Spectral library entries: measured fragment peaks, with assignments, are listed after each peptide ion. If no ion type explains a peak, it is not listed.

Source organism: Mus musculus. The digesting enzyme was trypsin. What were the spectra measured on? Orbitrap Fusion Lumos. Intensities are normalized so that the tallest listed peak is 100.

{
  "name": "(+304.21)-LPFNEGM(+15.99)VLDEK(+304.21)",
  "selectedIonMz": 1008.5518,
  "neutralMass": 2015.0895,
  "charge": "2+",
  "ms2": {"305.213": [33, "intact tag"], "390.303": [33, "a1"], "418.297": [100, "b1"], "451.319": [21, "y1"], "580.361": [25, "y2"], "695.389": [12, "y3"], "776.462": [5, "b4"], "808.473": [17, "y4"], "905.502": [10, "b5"], "907.539": [10, "y5"], "962.521": [5, "b6"], "1047.596": [12, "y7-CH4SO"], "1372.736": [7, "b10-CH4SO"], "1534.801": [38, "y11-CH4SO"], "1598.806": [14, "y11"]}
}
P(correct): 99%

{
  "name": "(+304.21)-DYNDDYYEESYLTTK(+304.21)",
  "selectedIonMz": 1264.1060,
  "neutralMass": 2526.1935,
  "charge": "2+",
  "ms2": {"136.075": [16, "immonium Y"], "293.113": [13, "internal YE"], "305.214": [34, "intact tag"], "420.241": [100, "b1"], "451.319": [94, "y1"], "552.366": [65, "y2"], "555.308": [10, "a2"], "583.304": [21, "b2"], "653.414": [95, "y3"], "697.346": [33, "b3"], "766.498": [57, "y4"], "812.373": [72, "b4"], "927.399": [94, "b5"], "929.562": [23, "y5"], "1016.594": [30, "y6"], "1062.473": [13, "a6"], "1090.460": [67, "b6"], "1145.632": [15, "y7"], "1225.525": [14, "a7"], "1253.525": [23, "b7"], "1274.679": [22, "y8"], "1382.568": [27, "b8"], "1511.608": [18, "b9"]}
}
P(correct): 99%